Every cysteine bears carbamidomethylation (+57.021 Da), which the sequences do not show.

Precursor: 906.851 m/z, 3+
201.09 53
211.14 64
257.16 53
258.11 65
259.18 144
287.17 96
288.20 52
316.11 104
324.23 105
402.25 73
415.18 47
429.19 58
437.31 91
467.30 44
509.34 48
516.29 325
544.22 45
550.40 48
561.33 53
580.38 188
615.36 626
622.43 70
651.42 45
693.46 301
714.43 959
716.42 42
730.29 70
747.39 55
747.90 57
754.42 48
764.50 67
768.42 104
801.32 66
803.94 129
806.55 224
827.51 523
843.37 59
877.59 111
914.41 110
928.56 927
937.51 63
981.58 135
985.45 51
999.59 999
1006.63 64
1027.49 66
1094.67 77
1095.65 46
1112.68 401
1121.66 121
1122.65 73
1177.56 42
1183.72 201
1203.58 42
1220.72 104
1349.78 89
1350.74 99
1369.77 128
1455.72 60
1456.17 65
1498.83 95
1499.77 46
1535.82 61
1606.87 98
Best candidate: AGKPLLIIAEDVEGEALATLVVNNLR, 99%
Modified residues: none
Monoisotopic mass: 2717.5327 Da
Cleavages seen: 20 of 25
Residues whose order the peaks leave open: A1-K3, P4-L5, G14-E15, L25-R26
Fragment matches: 288.20: y2, 402.25: y3, 516.29: y4, 615.36: y5, 714.43: y6, 827.51: y7, 928.56: y8, 999.59: y9, 1112.68: y10, 1183.72: y11, 1369.77: y13, 1498.83: y14, 257.16: b3, 467.30: b5, 580.38: b6, 693.46: b7, 806.55: b8, 877.59: b9, 1006.63: b10, 1121.66: b11, 561.33: b11^2, 1220.72: b12, 1535.82: b15, 768.42: b15^2, 1606.87: b16, 803.94: b16^2, 981.58: y9-H2O, 1094.67: y10-H2O, 1095.65: y10-NH3, 937.51: b19-H2O^2, 201.09: internal AE, 211.14: internal PL, 258.11: internal GEA, 316.11: internal AED, 324.23: internal PLL, 415.18: internal AEDV, 429.19: internal IAED, 437.31: internal PLLI, 550.40: internal PLLII

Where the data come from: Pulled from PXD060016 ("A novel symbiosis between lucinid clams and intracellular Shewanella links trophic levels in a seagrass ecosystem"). Gill proteins extracted in SDT buffer and digested with trypsin by FASP; 800 ng of peptides separated on a 75 cm C18 column with a 140 min gradient; Q Exactive HF data-dependent top-15 HCD acquisition. Sample conditions: organism: Loripes orbiculatus with symbionts (Candidatus Thiodiazotropha taylori, Shewanella sp.); material: gill tissue; setting: intertidal seagrass sediment. Digest: trypsin. Acquired on Q Exactive HF with HCD.